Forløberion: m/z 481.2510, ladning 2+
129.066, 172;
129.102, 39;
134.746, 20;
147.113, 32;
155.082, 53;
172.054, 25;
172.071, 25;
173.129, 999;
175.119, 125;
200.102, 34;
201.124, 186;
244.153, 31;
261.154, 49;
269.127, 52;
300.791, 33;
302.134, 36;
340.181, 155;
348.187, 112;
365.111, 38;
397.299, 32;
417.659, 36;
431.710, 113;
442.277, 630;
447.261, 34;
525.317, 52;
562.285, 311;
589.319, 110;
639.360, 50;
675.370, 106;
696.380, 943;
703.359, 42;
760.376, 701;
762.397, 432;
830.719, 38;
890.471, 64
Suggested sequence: AGASLDVSNK
ID confidence: 0.99
Theoretical neutral mass: 960.4876 Da
Mass error: -0.2 ppm
Matched intensity: 25%
Bond coverage: 9 of 9
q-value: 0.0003
Protein match: 26S proteasome non-ATPase regulatory subunit 10-like (LOC113491982, A0A7E5V9R7)
Position in protein: 191-200
Organism: Trichoplusia ni
Residues whose order the peaks leave open: none
Fragment matches: 129.066 [b2]; 129.102 [y1-H2O]; 147.113 [y1]; 200.102 [b3]; 261.154 [y2]; 269.127 [b4-H2O]; 302.134 [DVS internal]; 348.187 [y3]; 447.261 [y4]; 562.285 [y5]; 675.370 [y6]; 762.397 [y7]; 890.471 [y9]

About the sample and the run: Species in the dataset: Spodoptera frugiperda and Trichoplusia ni. Experimental condition: strain: High Five; material: cells; extract: tryptic peptides, high pH reversed-phase prefractionated; method: MaxQuant Andromeda peak list, HCD FTMS. Protease for the digest: trypsin. Note that fragments of known charge are reported as if singly charged.